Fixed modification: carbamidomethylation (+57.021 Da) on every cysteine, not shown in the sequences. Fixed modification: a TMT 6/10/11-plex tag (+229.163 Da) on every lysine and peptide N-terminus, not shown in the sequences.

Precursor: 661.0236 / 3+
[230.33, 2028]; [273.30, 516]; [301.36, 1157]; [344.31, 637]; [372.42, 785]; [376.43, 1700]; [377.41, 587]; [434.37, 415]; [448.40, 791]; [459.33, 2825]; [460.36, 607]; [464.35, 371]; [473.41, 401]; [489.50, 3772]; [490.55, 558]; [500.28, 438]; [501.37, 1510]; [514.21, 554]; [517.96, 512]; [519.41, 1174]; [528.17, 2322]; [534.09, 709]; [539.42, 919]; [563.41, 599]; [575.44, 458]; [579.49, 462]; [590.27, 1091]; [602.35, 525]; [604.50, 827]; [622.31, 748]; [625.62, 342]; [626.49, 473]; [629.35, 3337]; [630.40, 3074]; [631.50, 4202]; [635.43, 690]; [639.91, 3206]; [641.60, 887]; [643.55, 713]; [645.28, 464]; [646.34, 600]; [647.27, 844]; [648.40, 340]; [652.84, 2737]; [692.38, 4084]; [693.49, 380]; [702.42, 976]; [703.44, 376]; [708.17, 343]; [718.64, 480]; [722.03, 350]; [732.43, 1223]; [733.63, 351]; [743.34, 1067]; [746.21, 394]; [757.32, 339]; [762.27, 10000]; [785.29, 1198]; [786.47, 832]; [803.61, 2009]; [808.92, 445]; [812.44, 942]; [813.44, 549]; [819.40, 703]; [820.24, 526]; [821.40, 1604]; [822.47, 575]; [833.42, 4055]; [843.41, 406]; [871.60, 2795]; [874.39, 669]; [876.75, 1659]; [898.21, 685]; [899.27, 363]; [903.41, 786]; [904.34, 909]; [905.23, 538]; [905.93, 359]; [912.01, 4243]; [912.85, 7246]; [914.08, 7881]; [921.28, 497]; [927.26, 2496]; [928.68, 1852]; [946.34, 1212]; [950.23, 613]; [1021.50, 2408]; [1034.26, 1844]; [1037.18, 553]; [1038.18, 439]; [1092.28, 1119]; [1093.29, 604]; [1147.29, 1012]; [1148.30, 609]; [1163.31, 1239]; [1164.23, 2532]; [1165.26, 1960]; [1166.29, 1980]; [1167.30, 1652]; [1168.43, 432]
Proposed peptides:
#1 NDYYIRPQYYK, probability 0.99
Modifications: only the fixed ones
Formula: C88[13C]8H139N19[15N]2O24
Precursor mass error: -1.1 ppm
From protein: Protein diaphanous homolog 2 (DIAPH2, O60879)
Protein positions: 437-447
Stretches of unproven order: I5-R6, P7-Q8
Assignments: 762.27 [y9++]; 631.50 [b8-H2O++]; 459.33 [b2]; 528.17 [b6++]; 803.61 [b10++]; 376.43 [y1]; 785.29 [b4]; 702.42 [y3]; 812.44 [y4-H2O]; 539.42 [y2]; 604.50 [b3-H2O]; 622.31 [b3]; 344.31 [b1]; 460.36 [b2 iso1]; 377.41 [y1 iso1]; 813.44 [y4-H2O iso1]; 703.44 [y3 iso1]; 464.35 [y5++]; 722.03 [b9++]

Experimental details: Derived from Homo sapiens. The study tests whether modulating Wnt signalling (WNT3A, WNT4, WNT5A, WNT5B, WNT5A plus WNT5B, or the tankyrase inhibitor G007-LK) helps hiPSC-derived stage 7 insulin-producing cells mature toward adult human islets. Cells from three hiPSC lines at stages S6, S7 day 7, S7 day 14 and Wnt-modulated S7 cells, together with pooled adult human islets, were compared by TMT 11-plex global proteomics. Each LC-MS run is one basic-pH fraction of a multiplexed pool, so each run holds all conditions. Conditions of this sample: run type: fraction series; material: hiPSC-derived pancreatic endocrine cells and adult pancreatic islets (mixed in TMT pool); extract: basic pH reversed-phase peptide fraction. Cleavage enzyme: trypsin. The spectra come from Orbitrap Fusion, and fragmentation was by CID. Fragments were measured at unit resolution, so match them within 0.5 m/z.